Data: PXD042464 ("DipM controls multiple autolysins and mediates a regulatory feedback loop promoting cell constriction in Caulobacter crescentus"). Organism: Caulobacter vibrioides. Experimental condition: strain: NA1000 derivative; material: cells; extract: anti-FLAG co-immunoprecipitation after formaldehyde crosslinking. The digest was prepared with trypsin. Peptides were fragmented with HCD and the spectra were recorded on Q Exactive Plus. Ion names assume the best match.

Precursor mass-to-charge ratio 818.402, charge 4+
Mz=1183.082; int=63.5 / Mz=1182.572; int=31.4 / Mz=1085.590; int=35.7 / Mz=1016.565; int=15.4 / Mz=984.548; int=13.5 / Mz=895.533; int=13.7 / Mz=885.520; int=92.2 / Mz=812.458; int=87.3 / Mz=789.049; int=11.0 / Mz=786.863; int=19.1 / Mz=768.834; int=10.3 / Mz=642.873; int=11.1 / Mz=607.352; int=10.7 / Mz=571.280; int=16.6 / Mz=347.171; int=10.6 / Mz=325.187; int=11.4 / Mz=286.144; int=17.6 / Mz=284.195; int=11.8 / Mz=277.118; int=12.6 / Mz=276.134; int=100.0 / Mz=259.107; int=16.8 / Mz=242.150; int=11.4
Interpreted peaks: 242.150 = int AGL; 259.107 = b2-NH3; 276.134 = b2; 277.118 = int FE; 284.195 = int VAL; 347.171 = b3; 607.352 = y12 2+; 642.873 = y13 2+; 812.458 = y8; 984.548 = y10; 1085.590 = y11; 1182.572 = y22 2+; 1183.082 = y22 2+ isotope
First choice: FQAGLFENPYC(cam)DEKTADAKTATPDAVALAR
Est. probability: 90%
Also possible: none in contention
Theoretical neutral mass: 3269.5663 Da
Cleavages seen: 8 of 29
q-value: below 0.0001
Source protein: beta-glucosidase (CCNA_03149, A0A0H3CBJ4)
Protein positions: 411-440
Taxon: Caulobacter vibrioides
Measured neutral mass: 3269.579 Da
Stretches of unproven order: F1-Q2, G4-N8, P9-D17, A21-T22, P23-R30